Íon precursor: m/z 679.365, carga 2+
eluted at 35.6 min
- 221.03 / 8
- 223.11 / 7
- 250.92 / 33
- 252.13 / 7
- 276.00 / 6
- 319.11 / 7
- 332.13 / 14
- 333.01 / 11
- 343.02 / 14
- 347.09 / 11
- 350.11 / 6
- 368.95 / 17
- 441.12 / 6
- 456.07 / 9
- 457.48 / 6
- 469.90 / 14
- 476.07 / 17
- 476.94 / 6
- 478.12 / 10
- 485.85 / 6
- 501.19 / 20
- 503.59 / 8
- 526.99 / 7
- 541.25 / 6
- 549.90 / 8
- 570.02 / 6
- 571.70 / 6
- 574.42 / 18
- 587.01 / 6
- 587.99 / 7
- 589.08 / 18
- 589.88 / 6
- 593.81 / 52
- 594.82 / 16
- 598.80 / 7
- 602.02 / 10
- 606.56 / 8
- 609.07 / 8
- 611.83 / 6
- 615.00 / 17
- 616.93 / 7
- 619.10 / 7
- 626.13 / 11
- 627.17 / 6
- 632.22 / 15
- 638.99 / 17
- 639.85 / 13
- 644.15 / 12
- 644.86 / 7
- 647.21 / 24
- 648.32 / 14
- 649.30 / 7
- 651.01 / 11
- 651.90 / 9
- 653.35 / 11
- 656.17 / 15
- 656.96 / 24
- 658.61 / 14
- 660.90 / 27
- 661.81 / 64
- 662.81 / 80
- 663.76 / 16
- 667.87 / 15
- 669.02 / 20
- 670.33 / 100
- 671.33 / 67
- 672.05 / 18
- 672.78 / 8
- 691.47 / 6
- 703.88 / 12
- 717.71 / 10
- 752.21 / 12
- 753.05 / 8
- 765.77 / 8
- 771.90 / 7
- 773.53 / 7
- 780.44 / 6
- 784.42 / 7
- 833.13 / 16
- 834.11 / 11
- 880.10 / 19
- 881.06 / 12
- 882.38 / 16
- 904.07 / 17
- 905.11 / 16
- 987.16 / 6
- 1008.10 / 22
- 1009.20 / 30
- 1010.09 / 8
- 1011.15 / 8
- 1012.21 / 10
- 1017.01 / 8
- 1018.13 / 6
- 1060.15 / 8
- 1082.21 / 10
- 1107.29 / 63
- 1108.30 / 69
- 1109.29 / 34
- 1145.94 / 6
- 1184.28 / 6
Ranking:
- HLVQQYLEATR	99%
Mods: none
Monoisotopic mass: 1356.7150 Da
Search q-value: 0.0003
Neutral mass: 1356.715 Da
Order taken from the database: H1-L2, T10-R11
Peak labels: 670.33 = p-H2O(2+); 1107.29 = y9; 250.92 = b2; 1008.10 = y8; 880.10 = y7; 589.08 = y5; 476.07 = y4; 882.38 = b7; 752.21 = y6; 881.06 = y7 isotope; 347.09 = y3; 1082.21 = b9; 478.12 = b4; 587.99 = b5-H2O; 350.11 = b3; 589.88 = y5 isotope; 476.94 = y4 isotope; 276.00 = y2

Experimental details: Proteins were cut into peptides with trypsin. Precursors were fragmented using CID. Low-resolution MS/MS; allow 0.5 m/z on fragment masses.